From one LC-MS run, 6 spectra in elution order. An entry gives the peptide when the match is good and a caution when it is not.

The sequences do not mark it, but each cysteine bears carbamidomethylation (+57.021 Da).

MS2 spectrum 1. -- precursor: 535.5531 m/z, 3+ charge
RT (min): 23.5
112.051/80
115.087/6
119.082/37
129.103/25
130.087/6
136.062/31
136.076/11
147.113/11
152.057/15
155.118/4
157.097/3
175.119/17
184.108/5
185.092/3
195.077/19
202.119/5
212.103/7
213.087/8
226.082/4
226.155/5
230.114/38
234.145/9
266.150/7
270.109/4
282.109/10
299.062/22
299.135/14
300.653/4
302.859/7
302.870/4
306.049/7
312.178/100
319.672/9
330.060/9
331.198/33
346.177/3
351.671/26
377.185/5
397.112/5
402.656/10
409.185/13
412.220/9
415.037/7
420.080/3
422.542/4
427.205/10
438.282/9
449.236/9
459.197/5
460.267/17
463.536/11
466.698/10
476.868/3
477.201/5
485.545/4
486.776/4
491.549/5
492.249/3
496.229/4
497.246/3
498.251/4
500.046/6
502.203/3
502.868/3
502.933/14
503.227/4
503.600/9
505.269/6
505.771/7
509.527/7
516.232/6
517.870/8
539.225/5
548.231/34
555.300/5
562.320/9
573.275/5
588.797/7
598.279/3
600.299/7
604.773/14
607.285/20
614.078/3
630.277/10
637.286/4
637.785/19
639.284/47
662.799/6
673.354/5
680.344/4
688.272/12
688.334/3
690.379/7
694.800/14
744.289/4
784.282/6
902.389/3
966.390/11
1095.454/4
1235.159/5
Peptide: unidentified
Observed mass: 1603.637 Da

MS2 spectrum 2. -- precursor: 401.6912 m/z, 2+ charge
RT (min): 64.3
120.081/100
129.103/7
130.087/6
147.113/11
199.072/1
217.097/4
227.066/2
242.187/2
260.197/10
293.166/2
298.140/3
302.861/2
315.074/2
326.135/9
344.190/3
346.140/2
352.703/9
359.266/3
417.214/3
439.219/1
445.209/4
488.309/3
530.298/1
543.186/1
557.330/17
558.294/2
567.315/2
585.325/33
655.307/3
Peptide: none found
Observed mass: 801.368 Da

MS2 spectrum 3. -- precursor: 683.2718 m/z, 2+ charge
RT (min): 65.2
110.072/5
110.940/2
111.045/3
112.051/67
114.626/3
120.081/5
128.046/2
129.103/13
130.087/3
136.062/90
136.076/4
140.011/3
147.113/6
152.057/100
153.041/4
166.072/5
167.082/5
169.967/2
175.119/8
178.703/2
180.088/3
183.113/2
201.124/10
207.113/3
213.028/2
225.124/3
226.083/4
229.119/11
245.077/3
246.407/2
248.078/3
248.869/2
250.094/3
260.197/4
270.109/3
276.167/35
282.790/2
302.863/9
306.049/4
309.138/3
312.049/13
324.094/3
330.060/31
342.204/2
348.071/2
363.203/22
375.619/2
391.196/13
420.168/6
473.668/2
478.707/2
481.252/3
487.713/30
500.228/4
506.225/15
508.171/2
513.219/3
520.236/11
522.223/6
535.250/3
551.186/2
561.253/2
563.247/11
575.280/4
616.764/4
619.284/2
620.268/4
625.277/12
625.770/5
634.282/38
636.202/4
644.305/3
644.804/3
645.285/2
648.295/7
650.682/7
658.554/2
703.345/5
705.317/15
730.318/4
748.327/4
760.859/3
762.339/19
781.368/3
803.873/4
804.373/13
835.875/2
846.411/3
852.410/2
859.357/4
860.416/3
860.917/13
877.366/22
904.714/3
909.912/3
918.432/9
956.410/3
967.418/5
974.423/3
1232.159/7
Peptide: not identified
Observed mass: 1364.529 Da

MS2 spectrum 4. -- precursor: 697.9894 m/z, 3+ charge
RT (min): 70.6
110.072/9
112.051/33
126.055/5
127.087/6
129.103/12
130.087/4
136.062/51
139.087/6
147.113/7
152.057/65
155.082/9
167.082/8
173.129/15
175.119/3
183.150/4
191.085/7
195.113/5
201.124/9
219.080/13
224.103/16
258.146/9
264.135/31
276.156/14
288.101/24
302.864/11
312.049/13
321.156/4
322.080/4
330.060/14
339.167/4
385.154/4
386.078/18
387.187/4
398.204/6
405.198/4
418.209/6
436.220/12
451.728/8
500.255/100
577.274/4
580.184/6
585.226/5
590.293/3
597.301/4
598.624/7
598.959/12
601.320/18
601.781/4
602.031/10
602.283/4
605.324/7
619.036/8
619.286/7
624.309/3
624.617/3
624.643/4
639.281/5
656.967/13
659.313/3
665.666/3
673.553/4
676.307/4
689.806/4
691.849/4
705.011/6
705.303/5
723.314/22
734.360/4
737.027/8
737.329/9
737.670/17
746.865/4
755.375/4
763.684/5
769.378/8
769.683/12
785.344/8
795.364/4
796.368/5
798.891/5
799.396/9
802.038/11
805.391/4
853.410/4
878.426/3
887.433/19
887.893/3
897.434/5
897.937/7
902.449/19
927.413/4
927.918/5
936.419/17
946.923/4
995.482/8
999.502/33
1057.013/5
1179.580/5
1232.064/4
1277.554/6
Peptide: SLS[Phospho]QSQGDPLPPAHTGTYR [0.90]
Observed mass: 2090.946 Da; Residues whose order the peaks leave open: S1-L2, S3-Q4, Q6-D8, P9-L10, T15-Y18
Fragment annotation:
175.119	y1
597.301	y5
734.360	y6
805.391	y7
902.449	y8
451.728	y8²⁺
999.502	y9
500.255	y9²⁺
605.324	y11²⁺
755.375	y14²⁺
798.891	y15²⁺
201.124	b2
321.156	y2-NH3
746.865	y14-NH3²⁺
897.434	y17-H3PO4²⁺
398.204	b4-H3PO4
785.344	b8-H3PO4
995.482	b10-H3PO4
173.129	a2
110.072	imm H
799.396	y15²⁺+i
897.937	y17-H3PO4²⁺+i

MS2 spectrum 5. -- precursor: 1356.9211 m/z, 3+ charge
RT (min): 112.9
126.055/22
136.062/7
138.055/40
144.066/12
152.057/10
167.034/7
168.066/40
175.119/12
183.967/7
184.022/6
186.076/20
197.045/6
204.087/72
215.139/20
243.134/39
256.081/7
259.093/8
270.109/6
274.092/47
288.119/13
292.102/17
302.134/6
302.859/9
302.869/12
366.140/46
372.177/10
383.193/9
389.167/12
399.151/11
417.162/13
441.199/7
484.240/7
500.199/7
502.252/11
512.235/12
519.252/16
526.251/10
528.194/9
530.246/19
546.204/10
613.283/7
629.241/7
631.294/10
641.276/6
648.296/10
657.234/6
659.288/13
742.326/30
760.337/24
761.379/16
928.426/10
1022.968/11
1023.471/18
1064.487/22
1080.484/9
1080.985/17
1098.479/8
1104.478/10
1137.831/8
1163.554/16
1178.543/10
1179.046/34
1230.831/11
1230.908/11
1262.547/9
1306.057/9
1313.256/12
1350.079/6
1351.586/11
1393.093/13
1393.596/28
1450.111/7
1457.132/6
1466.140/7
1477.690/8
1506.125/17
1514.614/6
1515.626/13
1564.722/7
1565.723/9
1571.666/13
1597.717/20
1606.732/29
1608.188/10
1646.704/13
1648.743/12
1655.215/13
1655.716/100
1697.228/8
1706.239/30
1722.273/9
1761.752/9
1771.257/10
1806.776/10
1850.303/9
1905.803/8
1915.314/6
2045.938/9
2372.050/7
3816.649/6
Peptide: IEESAETPALEDSSSS[Phospho]PVDSQQHSWQVSTDIENTER [0.55]; alternatively IEESAETPALEDSS[Phospho]SSPVDSQQHSWQVSTDIENTER [0.15]; alternatively IEESAETPALEDSSS[Phospho]SPVDSQQHSWQVSTDIENTER [0.15]; alternatively IEESAETPALEDS[Phospho]SSSPVDSQQHSWQVSTDIENTER [0.15]
These differ only in where the modification sits.
Observed mass: 4067.741 Da
Fragment annotation, assuming the first:
175.119	y1
519.252	y4
648.296	y5
761.379	y6
1064.487	y9
1163.554	y10
1477.690	y12
1564.722	y13
1022.968	y17²⁺
1080.484	y18²⁺
1178.543	y20²⁺
1450.111	y25²⁺
1514.614	y26²⁺
1655.215	y29²⁺
243.134	b2
372.177	b3
530.246	b5
659.288	b6
760.337	b7
928.426	b9
1506.125	y26-NH3²⁺
1646.704	y29-NH3²⁺
1697.228	y30-NH3²⁺
1761.752	y31-NH3²⁺
441.199	b4-H2O
512.235	b5-H2O
641.276	b6-H2O
742.326	b7-H2O
215.139	a2
502.252	a5
631.294	a6
270.109	ESA-H2O internal
288.119	ESA internal
302.134	AET internal
389.167	SAET internal
417.162	EESA internal
526.251	PALED internal
613.283	PALEDS internal
1023.471	y17²⁺+i
1080.985	y18²⁺+i
1565.723	y13+i

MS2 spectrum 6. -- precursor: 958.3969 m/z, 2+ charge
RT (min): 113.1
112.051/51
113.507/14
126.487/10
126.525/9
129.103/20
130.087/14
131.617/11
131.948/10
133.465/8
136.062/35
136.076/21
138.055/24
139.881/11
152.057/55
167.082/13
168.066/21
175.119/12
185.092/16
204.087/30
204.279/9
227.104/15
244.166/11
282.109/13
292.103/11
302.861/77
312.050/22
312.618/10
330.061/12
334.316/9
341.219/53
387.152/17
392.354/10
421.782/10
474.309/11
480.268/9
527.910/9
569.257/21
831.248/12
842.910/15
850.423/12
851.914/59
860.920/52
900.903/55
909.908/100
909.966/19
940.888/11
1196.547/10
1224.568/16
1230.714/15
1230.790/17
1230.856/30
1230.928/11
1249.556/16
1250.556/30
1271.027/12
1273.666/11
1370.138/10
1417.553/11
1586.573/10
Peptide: SPSDLS[Phospho]PESPMLSS[Phospho]PPK [0.50]; alternatively SPSDLS[Phospho]PES[Phospho]PMLSSPPK [0.20]; alternatively SPSDLS[Phospho]PESPMLS[Phospho]SPPK [0.10]
These differ only in where the modification sits.
Observed mass: 1914.779 Da
Fragment annotation, assuming the first:
244.166	y2
341.219	y3
1249.556	y11
185.092	b2
387.152	b4
129.103	y1-H2O
130.087	y1-NH3
167.082	b2-H2O
569.257	b6-H3PO4

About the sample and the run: The sample was obtained from Homo sapiens. Proteolytic enzyme: trypsin. Precursors were fragmented using HCD; instrument: Q Exactive HF.